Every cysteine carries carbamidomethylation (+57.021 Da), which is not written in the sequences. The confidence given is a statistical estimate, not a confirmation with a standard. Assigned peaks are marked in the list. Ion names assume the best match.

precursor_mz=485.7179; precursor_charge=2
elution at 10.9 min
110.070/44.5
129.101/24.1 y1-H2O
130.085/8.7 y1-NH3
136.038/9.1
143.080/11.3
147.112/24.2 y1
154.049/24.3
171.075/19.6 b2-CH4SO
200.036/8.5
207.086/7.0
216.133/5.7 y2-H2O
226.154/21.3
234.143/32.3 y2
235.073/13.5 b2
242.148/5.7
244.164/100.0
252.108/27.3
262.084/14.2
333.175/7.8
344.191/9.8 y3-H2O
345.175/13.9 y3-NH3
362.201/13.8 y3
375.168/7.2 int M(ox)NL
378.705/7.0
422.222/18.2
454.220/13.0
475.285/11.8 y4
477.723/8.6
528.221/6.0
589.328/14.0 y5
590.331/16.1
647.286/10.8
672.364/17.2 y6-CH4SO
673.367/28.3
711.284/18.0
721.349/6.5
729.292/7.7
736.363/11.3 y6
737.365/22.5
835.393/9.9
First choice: SM(ox)M(ox)NLQSK
Match probability: 99%
Next best: none found
Calculated mass: 969.4260 Da
Matched intensity: 33%
Bond coverage: 6 of 7
From protein: DNA topoisomerase 1 (Top1, Q04750)
Protein positions: 645-652
Species: Mus musculus
Observed mass: 969.421 Da
Stretches of unproven order: S1-M2

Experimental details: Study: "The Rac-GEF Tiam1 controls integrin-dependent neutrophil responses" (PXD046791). The origin of the sample is Mus musculus. Conditions of this sample: material: neutrophils; treatment: fMLP; bait GST-Rac1-G15A; extract: GST-Rac1-G15A pull-down, high-pH reversed-phase fractions. Digestion: trypsin. Fragmentation by HCD; spectra measured on Orbitrap Fusion Lumos.